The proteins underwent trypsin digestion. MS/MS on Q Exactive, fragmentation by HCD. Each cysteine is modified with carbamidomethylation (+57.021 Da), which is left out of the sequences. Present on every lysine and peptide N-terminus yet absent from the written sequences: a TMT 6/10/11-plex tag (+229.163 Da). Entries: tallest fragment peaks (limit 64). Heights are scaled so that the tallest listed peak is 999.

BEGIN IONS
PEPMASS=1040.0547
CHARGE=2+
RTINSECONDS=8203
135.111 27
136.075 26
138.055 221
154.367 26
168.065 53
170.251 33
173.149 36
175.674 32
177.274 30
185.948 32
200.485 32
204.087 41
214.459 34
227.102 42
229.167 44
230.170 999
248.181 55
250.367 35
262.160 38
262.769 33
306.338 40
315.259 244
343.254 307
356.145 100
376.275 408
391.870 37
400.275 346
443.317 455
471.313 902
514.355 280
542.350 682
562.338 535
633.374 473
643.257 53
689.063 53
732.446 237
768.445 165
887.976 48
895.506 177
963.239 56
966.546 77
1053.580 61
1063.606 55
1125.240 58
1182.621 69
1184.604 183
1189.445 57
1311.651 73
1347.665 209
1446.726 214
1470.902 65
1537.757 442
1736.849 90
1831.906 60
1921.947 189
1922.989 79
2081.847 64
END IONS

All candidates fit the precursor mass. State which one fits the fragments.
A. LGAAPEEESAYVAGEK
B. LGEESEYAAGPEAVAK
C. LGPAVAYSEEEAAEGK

A; LGAAPEEESAYVAGEK. b and y ions with a match: 19 for A, 4 for B and 7 for C.

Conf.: 99%
Annotation: 376.275: y1; 562.338: y3; 633.374: y4; 732.446: y5; 895.506: y6; 966.546: y7; 1053.580: y8; 1182.621: y9; 1311.651: y10; 1537.757: y12; 1736.849: y15; 343.254: b1; 400.275: b2; 471.313: b3; 542.350: b4; 768.445: b6; 1184.604: b10; 1347.665: b11; 1446.726: b12; 315.259: a1; 443.317: a3; 514.355: a4; 227.102: internal PE; 356.145: internal PEE; 643.257: internal PEEESA; 136.075: Imm-Y; 230.170: intact tag